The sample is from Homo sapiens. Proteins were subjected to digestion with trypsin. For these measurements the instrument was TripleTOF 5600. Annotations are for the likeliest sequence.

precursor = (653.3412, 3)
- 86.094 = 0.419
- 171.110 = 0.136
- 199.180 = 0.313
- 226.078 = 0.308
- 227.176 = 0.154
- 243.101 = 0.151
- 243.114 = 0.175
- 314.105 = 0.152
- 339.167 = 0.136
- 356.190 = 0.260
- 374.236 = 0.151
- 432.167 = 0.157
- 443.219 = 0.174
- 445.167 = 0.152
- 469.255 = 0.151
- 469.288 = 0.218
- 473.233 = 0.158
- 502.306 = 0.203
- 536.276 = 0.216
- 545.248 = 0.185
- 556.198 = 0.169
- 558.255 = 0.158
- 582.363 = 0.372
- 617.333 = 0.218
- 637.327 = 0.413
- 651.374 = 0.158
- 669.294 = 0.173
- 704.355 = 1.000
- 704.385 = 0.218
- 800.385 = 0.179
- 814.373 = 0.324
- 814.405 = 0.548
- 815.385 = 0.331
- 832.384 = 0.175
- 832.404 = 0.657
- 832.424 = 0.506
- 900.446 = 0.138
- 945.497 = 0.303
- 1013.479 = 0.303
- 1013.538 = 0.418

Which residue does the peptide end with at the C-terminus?
Lysine (K).

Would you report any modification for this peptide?
None.

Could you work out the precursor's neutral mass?
M = (m/z − 1.00728) × 3 = 1957.002 Da.

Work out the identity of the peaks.
ion	m/z
y3 +NLK	374.236
y4 +Q	502.306
y5 +D	617.333
y6 +S	704.355
y7 +Q	832.424
y8 +I	945.497
b2 +II	227.176
b5 +NQI	582.363
b9	1013.538
y7-H2O	814.405
y7-NH3	815.385
b6-H2O	651.374
a2	199.180
int(SDQN)	445.167
immonium L/I	86.094

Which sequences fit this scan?
IINQISTNEIQSDQNLK - very strong